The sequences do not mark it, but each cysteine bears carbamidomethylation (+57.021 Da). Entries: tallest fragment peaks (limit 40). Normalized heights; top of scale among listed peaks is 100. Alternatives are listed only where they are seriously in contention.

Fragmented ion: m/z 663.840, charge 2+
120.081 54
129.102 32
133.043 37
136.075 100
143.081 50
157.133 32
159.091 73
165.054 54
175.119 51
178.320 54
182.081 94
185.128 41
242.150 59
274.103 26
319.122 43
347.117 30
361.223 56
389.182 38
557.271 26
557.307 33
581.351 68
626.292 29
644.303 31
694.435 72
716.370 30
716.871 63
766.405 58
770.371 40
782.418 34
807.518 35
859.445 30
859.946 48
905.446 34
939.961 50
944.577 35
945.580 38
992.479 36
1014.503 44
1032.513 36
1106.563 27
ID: ALGFPAPGAYSIY
Confidence in the match: 0.99
PTMs: none
Elemental formula: C65H91N13O17
Monoisotopic mass: 1325.6656 Da
Matched intensity: 35%
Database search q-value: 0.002
Observed mass: 1325.665 Da
Order not fixed by the main ion series: A1-L2, F4-A6, P7-A9, Y10-S11
Identified fragments: imm F at 120.081, imm Y at 136.075, a2 at 157.133, y1 at 182.081, b2 at 185.128, b3 at 242.150, internal PGAY at 389.182, internal PAPGAY at 557.271, b6 at 557.307, y7 at 770.371, b9 at 782.418, b11-H2O at 1014.503, b11 at 1032.513

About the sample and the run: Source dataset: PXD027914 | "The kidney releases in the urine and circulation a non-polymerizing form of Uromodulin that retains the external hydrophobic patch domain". Experimental condition: organism: Homo sapiens; method: Orbitrap Fusion Lumos, trypsin digest, EThcD. enzyme=trypsin. Dissociation method: HCD.